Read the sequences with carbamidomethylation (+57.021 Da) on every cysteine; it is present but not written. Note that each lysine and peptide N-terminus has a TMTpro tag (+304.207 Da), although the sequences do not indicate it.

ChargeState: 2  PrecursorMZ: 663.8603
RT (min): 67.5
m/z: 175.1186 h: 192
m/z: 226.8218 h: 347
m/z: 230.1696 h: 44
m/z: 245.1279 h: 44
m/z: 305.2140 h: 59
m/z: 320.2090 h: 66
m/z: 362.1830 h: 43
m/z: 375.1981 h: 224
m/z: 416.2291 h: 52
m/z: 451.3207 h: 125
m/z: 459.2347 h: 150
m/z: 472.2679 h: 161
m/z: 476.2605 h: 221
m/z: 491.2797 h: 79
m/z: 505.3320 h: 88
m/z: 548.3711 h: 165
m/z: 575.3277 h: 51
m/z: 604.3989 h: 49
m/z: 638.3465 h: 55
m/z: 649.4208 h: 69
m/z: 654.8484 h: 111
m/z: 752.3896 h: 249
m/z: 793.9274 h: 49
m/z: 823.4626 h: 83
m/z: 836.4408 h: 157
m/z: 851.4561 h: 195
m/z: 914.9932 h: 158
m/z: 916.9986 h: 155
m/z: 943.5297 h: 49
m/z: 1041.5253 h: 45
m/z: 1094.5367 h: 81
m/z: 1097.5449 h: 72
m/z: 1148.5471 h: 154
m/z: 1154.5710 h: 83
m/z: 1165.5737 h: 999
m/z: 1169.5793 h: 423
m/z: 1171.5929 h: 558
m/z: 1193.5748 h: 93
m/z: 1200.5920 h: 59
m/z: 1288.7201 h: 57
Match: GEFNVPFGR
Confidence: 99%
Theoretical neutral mass: 1325.7053 Da
Precursor mass error: +0.6 ppm
Intensity explained: 27%
Cleavages seen: 5 of 8
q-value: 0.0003
Measured neutral mass: 1325.706 Da
Matched peaks: {"b4": 752.3896, "y4": 476.2605, "b5": 851.4561, "y1": 175.1186, "y7": 836.4408, "y4-NH3": 459.2347, "prec-H2O²⁺": 654.8484, "a5": 823.4626, "b2": 491.2797, "cleaved tag": 305.2140, "b3": 638.3465, "y5": 575.3277, "y3-NH3": 362.1830}

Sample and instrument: The protease used was trypsin. Data acquired on Orbitrap Fusion Lumos.